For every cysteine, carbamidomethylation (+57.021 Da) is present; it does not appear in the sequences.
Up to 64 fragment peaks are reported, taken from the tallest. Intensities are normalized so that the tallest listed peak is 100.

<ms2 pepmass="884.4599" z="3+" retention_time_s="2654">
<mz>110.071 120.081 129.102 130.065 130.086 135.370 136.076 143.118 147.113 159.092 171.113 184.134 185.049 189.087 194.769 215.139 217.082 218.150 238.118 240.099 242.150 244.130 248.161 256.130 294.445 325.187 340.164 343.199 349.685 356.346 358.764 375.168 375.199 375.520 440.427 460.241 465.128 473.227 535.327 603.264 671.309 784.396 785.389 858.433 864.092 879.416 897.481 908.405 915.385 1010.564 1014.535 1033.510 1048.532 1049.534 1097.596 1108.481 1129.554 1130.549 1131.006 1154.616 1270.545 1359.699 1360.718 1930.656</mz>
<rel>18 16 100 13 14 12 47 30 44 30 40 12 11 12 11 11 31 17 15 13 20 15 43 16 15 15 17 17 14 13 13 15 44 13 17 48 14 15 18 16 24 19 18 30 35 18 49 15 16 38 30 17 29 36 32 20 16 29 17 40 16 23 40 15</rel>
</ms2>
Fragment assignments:
y1 +K	147.113
y4 +GNG	375.199
y10	1014.535
y11 +D	1129.554
b6	671.309
b7 +I	784.396
b8 +L	897.481
b9 +L	1010.564
b10 +S	1097.596
b11 +G	1154.616
y1-H2O	129.102
y1-NH3	130.086
internal-GPT-H2O	238.118
internal-GPT	256.130
Sequences that fit:
1) NGDRLDILLSGPTGIDGVQQQVGNGK [90%]
Formula: C111H187N35O40
Monoisotopic mass: 2650.3675 Da
Share of listed intensity explained: 32%
Bonds covered: 10 of 25
Measured neutral mass: 2650.358 Da

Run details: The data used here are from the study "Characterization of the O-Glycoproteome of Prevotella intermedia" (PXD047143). Origin (species): Prevotella intermedia ATCC 25611 = DSM 20706. Peptides were generated by digestion with trypsin. MS/MS acquired on Orbitrap Fusion Lumos.